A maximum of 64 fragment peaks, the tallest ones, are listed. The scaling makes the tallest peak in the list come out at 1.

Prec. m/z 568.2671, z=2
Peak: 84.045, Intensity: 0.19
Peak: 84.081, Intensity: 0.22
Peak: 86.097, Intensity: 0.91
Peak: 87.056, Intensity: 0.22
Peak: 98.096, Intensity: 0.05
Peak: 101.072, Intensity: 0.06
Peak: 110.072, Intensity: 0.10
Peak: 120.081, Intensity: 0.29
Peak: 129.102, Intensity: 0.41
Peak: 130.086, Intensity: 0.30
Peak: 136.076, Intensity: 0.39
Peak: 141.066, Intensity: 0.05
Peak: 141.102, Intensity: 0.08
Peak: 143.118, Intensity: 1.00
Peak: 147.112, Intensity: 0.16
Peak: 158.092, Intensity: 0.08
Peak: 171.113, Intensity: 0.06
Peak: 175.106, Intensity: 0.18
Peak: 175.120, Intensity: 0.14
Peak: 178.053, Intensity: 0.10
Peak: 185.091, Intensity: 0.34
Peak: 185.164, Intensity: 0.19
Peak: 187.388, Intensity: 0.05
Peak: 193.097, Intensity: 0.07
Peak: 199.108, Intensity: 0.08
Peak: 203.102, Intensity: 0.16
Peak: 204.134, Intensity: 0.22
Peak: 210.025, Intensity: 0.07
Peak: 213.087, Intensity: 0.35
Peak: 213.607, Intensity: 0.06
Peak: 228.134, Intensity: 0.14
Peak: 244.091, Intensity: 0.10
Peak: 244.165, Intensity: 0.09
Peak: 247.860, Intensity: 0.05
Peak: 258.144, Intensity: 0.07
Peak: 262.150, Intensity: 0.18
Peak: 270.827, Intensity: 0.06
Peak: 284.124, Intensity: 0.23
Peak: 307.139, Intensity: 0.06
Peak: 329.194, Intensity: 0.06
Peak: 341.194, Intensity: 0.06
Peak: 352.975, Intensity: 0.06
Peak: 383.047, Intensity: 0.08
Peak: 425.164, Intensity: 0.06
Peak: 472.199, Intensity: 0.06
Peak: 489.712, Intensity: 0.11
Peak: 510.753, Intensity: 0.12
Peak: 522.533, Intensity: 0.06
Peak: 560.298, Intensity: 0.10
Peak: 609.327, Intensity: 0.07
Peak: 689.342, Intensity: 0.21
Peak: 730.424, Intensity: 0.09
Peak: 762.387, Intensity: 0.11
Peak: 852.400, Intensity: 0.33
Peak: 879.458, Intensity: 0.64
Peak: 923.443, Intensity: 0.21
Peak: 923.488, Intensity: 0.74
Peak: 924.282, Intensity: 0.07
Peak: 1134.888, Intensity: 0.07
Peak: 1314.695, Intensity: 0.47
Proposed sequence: DPAYENIEGK 99%
Mods: none | Chemical formula: C49H74N12O19 | Matched intensity: 43% | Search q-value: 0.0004 | Protein match: L-amino acid N-acyltransferase YncA (SAMN05444388_102455, A0A1M5JCR4) | Position in protein: 78-87
Explained peaks: Imm-L/I = 86.10 | y_1-18 = 129.10 | Imm-Y = 136.08 | b_2 = 213.09 | a_2 = 185.09 | y_7 = 852.40 | y_1-17 = 130.09 | b_3 = 284.12 | y_2 = 204.13 | Imm-K-17 = 84.08 | Imm-N = 87.06 | y_8 = 923.44 | y_6 = 689.34 | Imm-E-18 = 84.05 | y_1 = 147.11 | y_9(2+) = 510.75 | y_5 = 560.30

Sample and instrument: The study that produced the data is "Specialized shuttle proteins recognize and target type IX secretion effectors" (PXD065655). Organism(s): Flavobacterium johnsoniae. Proteins were cut into peptides with trypsin. These spectra were measured on Q Exactive Plus. Peaks come from MaxQuant's processed lists, in which most multiply charged fragments are given as 1+.